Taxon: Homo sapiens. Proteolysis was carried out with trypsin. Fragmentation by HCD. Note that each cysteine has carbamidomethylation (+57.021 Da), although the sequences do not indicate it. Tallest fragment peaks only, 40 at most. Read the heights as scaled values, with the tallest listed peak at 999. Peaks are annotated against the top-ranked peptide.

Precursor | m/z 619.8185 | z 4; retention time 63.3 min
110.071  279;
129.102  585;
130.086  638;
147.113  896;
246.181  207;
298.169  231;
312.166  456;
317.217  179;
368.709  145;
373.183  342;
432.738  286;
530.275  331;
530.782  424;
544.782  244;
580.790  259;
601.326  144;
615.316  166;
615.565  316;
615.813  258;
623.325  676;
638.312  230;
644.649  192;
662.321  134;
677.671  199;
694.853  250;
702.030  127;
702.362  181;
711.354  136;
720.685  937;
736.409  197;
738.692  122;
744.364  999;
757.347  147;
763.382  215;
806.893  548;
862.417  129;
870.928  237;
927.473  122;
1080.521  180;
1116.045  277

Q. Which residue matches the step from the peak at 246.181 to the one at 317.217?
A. Delta = 71.036; match: alanine (A) (residue mass 71.037).

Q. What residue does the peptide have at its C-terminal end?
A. Lysine, symbol K.

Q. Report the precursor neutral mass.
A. Neutral mass = 4 × (m/z − 1.00728) = 2475.245 Da.

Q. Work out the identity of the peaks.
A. 110.071 is imm. H, 129.102 is y(1)-H2O, 130.086 is y(1)-NH3, 147.113 is y(1), 246.181 is y(2), 312.166 is b(5)(2+), 317.217 is y(3), 368.709 is b(6)(2+), 373.183 is b(3), 432.738 is b(7)(2+), 530.275 is y(9)(2+), 530.782 is y(9)(2+) isotope, 544.782 is b(9)(2+), 601.326 is b(10)(2+), 615.316 is prec-H2O(4+), 615.565 is prec-NH3(4+), 615.813 is prec-NH3(4+) isotope, 623.325 is b(5), 638.312 is y(11)(2+), 644.649 is b(16)(3+), 677.671 is b(17)(3+), 694.853 is y(12)(2+), 702.030 is y(18)(3+), 702.362 is y(18)(3+) isotope, 720.685 is b(18)(3+), 736.409 is b(6), 744.364 is b(19)(3+), 763.382 is y(13)(2+), 806.893 is y(14)(2+), 862.417 is y(15)-NH3(2+), 870.928 is y(15)(2+), 927.473 is y(16)(2+), 1080.521 is b(18)(2+), 1116.045 is b(19)(2+)

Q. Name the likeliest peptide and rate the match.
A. TRDLHIQSHISENRDEVEAVK
Match confidence: confident
Alternatives: none close

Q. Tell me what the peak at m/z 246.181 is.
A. m/z 246.181: y(2), the last 2 residues (VK), charge 1+.

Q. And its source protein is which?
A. Guanine deaminase (GDA, Q9Y2T3), residues 232 to 252.

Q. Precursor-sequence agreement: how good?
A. The expected m/z is 619.8189, making the error -0.7 ppm.